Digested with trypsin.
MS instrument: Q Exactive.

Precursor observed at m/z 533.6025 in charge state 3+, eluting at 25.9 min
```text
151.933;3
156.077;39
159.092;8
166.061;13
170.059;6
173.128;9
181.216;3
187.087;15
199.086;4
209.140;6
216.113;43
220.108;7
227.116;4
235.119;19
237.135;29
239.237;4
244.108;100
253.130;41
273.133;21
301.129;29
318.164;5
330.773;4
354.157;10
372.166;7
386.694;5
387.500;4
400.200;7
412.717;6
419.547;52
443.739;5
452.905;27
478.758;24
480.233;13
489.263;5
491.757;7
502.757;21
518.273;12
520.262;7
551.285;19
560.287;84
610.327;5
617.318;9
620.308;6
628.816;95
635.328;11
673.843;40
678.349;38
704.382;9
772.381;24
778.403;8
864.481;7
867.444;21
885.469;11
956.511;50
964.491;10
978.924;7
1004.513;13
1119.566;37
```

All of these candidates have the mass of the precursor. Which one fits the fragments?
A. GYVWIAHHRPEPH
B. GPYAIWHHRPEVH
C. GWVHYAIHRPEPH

GWVHYAIHRPEPH, option C. Matched b and y ions by option: 8 for A, 1 for B and 17 for C.

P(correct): 0.99
Fragment assignments: y1 (156.077) | Imm-W (159.092) | int. VH-CO (209.140) | a2 (216.113) | y2-H2O (235.119) | int. VH (237.135) | b2 (244.108) | y2 (253.130) | int. HY-CO (273.133) | int. HY (301.129) | y5++ (318.164) | int. HYA (372.166) | y6++ (386.694) | int. VHY (400.200) | y10+++ (419.547) | y8++ (478.758) | b4 (480.233) | int. HRPE (520.262) | y9-H2O++ (551.285) | y9++ (560.287) | y5-H2O (617.318) | y10-NH3++ (620.308) | y10++ (628.816) | y5 (635.328) | b11++ (673.843) | y11++ (678.349) | y6 (772.381) | y7-H2O (867.444) | y7 (885.469) | y8 (956.511) | b8 (964.491) | y9 (1119.566)